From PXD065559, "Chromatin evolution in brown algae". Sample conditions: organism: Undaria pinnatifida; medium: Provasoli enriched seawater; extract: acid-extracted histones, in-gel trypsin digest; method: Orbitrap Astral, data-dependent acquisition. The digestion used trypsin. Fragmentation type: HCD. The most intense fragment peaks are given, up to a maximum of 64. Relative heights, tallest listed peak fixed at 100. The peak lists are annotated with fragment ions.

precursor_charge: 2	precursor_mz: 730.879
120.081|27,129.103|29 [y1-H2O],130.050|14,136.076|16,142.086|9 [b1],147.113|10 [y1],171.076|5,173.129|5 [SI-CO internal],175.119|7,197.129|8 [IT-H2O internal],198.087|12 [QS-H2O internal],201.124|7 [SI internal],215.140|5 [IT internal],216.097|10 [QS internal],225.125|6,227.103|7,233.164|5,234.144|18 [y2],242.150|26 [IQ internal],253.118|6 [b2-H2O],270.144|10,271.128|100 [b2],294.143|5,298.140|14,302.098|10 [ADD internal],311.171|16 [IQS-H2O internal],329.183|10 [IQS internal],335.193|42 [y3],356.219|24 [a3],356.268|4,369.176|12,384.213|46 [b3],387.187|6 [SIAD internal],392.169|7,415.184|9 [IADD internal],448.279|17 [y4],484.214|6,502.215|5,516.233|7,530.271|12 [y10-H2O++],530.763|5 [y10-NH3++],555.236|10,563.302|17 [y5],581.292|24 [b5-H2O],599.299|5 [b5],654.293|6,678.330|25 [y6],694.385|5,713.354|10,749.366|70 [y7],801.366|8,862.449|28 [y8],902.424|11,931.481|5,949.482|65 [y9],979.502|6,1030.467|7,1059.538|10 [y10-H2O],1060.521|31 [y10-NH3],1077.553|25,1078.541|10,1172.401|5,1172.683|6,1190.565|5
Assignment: [+27.9949]-LEIQSIADDITSK
Chance of being right: 0.90
Explained intensity: 72%; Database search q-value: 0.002